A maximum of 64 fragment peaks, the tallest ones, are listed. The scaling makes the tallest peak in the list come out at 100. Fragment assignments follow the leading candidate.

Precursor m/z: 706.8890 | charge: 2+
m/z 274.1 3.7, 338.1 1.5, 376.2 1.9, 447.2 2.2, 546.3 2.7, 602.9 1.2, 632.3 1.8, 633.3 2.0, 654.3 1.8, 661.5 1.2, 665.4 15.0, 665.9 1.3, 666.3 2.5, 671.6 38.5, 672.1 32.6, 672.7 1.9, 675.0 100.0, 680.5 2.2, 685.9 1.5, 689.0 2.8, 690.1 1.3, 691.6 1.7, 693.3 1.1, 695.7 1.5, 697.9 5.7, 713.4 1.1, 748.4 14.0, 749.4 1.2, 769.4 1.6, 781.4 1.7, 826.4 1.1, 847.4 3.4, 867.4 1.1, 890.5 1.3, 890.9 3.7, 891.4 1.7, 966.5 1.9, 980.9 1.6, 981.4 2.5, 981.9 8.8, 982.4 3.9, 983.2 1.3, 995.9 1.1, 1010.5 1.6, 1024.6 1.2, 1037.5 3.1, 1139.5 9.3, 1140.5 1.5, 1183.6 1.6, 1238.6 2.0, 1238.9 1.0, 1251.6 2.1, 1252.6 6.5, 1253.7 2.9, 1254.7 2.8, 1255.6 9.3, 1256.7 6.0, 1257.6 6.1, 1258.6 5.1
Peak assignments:
| m/z | ion |
|---|---|
| 274.1 | y2 +VR |
| 665.4 | y5 +VYE |
| 1037.5 | y9 |
| 447.2 | b2 +(tmtpro)-AA |
| 546.3 | b3 +V |
| 633.3 | b4 +S |
| 748.4 | b5 +D |
| 847.4 | b6 +V |
| 1010.5 | b7 +Y |
| 1139.5 | b8 +E |
| 982.4 | a7 |
| 697.9 | precursor-H2O(2+) |
| 749.4 | b5+i |
| 1140.5 | b8+i |
Top candidate: (tmtpro)-AAVSDVYEVR - 99%
Modifications: a TMTpro tag on the N-terminus
Elemental formula: C56[13C]7H102N14[15N]2O20
Matched intensity: 20%
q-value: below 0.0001
Organism: Streptomyces formicae
Measured neutral mass: 1411.763 Da

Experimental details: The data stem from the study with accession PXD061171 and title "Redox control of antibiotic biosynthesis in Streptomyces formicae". The origin of the sample is Streptomyces formicae. Sample conditions: material: whole-cell biomass; medium: SFM agar; time: 5 days growth. Protease: trypsin. Instrument = Orbitrap Eclipse; fragmentation = CID. Fragments were measured at unit resolution, so match them within 0.5 m/z.